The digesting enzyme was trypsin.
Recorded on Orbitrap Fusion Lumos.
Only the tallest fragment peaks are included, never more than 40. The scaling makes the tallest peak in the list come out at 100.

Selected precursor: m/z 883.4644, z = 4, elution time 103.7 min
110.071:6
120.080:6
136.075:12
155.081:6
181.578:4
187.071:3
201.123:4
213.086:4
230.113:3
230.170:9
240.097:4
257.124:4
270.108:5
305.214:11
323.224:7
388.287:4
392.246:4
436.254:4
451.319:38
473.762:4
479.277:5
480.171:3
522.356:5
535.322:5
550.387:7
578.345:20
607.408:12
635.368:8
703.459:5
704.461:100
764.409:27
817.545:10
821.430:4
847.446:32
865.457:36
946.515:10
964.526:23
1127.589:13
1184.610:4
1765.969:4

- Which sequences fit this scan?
  * (tmtpro)-SSVGETVYGGSDELSDDITQQQLLPGVK(tmtpro) (high)

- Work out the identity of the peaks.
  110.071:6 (unknown)
120.080:6 (unknown)
136.075:12 (Y immonium)
155.081:6 (internal PG)
181.578:4 (unknown)
187.071:3 (internal GE)
201.123:4 (internal TV)
213.086:4 (unknown)
230.113:3 (internal TQ)
230.170:9 (unknown)
240.097:4 (unknown)
257.124:4 (internal QQ)
270.108:5 (unknown)
305.214:11 (tag ion)
323.224:7 (unknown)
388.287:4 (unknown)
392.246:4 (b_1)
436.254:4 (unknown)
451.319:38 (y_1)
473.762:4 (unknown)
479.277:5 (b_2)
480.171:3 (unknown)
522.356:5 (unknown)
535.322:5 (unknown)
550.387:7 (y_2)
578.345:20 (b_3)
607.408:12 (y_3)
635.368:8 (b_4)
703.459:5 (unknown)
704.461:100 (y_4)
764.409:27 (b_5)
817.545:10 (y_5)
821.430:4 (unknown)
847.446:32 (b_6-18)
865.457:36 (b_6)
946.515:10 (b_7-18)
964.526:23 (b_7)
1127.589:13 (b_8)
1184.610:4 (b_9)
1765.969:4 (unknown)

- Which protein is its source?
  Transcription elongation factor SPT5 (Supt5h, O55201), residues 146 to 173.

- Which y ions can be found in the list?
  y1, y2, y3, y4 and y5.

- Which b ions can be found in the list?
  b1, b2, b3, b4, b5, b6, b7, b8 and b9.

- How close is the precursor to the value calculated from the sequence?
  By calculation the m/z is 883.4644, which means an error of 0.0 ppm.